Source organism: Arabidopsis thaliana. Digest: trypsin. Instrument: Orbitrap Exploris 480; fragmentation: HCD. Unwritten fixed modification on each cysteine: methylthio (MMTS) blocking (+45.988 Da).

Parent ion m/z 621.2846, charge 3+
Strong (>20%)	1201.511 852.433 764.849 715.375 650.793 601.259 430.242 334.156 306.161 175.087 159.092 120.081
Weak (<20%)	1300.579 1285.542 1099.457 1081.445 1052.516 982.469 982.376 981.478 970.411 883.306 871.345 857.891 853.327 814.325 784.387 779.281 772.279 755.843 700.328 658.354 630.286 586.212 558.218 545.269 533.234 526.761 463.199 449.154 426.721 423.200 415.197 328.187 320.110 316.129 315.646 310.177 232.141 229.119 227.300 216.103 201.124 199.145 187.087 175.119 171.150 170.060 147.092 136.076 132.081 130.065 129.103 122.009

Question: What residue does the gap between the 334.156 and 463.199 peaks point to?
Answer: Taking the difference yields 129.043, in agreement with glutamate (E), residue mass 129.043.

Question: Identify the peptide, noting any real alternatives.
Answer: FWEVVCAEHGIDPTGR, probability 99%

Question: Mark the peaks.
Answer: y1 = 175.12, y2 = 232.14, y4 = 430.24, y5 = 545.27, y6 = 658.35, y7 = 715.38, y8 = 852.43, y8++ = 426.72, y9 = 981.48, y10 = 1052.52, y10++ = 526.76, y11 = 1201.51, y11++ = 601.26, y12 = 1300.58, y12++ = 650.79, y13++ = 700.33, y14++ = 764.85, y15++ = 857.89, b2 = 334.16, b3 = 463.20, y14-H2O++ = 755.84, a2 = 306.16, VV-CO internal = 171.15, VV internal = 199.15, EV-CO internal = 201.12, EV internal = 229.12, EVV-H2O internal = 310.18, WE internal = 316.13, VCA internal = 320.11, EVV internal = 328.19, WEV internal = 415.20, HGID internal = 423.20, VCAE internal = 449.15, F immonium = 120.08, W immonium = 159.09

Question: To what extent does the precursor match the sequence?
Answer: The deviation from the calculated m/z of 621.2835 is +1.7 ppm.